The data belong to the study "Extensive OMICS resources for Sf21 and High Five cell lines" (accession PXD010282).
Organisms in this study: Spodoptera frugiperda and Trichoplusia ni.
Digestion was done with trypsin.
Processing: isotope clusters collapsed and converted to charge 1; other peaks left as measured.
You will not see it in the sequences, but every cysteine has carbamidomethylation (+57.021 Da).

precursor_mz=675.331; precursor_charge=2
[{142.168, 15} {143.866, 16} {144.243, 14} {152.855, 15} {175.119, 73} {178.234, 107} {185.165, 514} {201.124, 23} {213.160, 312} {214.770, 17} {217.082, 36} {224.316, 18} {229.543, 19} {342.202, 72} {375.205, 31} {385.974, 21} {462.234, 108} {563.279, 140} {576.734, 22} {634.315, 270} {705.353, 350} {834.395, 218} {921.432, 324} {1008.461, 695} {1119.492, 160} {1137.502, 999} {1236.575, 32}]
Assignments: 175.119 is y1 +R, 462.234 is y4 +SAE, 563.279 is y5 +T, 634.315 is y6 +A, 705.353 is y7 +A, 834.395 is y8 +E, 921.432 is y9 +S, 1008.461 is y10 +S, 1137.502 is y11 +E, 1236.575 is y12 +V, 213.160 is b2 +LV, 342.202 is b3 +E, 1119.492 is y11-H2O, 185.165 is a2, 217.082 is int ES
Likeliest peptide: LVESSEAATSAER
Conf.: 99%
Modified residues: none | Theoretical neutral mass: 1348.6470 Da | Cleavages seen: 10 of 12 | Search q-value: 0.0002 | Source protein: Helicase domino (LOC113504683, A0A7E5WQ72) | Protein positions: 1337-1349 | Observed mass: 1348.647 Da